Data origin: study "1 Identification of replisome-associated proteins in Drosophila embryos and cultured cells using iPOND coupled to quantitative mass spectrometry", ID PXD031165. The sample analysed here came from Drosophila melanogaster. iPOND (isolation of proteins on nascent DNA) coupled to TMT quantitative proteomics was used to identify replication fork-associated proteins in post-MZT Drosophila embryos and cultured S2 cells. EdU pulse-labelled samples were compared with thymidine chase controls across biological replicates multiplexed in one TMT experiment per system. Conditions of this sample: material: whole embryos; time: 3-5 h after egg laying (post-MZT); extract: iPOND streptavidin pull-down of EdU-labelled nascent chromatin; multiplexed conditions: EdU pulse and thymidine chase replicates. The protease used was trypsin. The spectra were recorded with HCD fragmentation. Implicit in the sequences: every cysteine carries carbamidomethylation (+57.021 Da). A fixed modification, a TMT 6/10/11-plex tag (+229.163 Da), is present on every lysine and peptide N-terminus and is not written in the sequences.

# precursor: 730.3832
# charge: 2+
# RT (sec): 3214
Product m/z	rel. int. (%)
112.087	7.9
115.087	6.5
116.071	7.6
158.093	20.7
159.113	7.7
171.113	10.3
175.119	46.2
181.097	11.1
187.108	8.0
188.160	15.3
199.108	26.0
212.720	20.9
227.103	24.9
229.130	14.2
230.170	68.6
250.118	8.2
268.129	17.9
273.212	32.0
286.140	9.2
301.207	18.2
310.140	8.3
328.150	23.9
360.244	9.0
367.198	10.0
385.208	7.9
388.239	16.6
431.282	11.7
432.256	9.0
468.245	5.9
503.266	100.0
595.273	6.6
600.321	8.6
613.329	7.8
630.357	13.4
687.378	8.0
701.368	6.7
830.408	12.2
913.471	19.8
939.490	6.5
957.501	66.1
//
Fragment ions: 112.087 imm. R-NH3; 158.093 y(1)-NH3; 159.113 int(SV-CO); 171.113 int(VA); 175.119 y(1); 181.097 int(TP-H2O); 187.108 int(SV); 199.108 int(TP); 227.103 int(PE); 229.130 y(2)-NH3; 230.170 intact tag; 268.129 int(PTS-H2O); 273.212 a(1); 286.140 int(PTS); 301.207 b(1); 310.140 int(PET-H2O); 328.150 int(PET); 360.244 a(2); 385.208 int(PTSV); 388.239 b(2); 432.256 y(4); 503.266 b(3); 600.321 b(4); 613.329 y(6)-NH3; 630.357 y(6); 830.408 b(6); 939.490 y(9)-H2O; 957.501 y(9)
Proposed peptide: ASDPETPTSVAR, probability 98%
Molecular formula: C58[13C]4H103N16[15N]O23
Monoisotopic mass: 1458.7517 Da
Share of listed intensity explained: 83%
Bonds covered: 7 of 11
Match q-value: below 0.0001
Protein: Proteasomal ubiquitin receptor ADRM1 homolog (Rpn13, Q7K2G1)
Residues: 362-373
Neutral mass: 1458.752 Da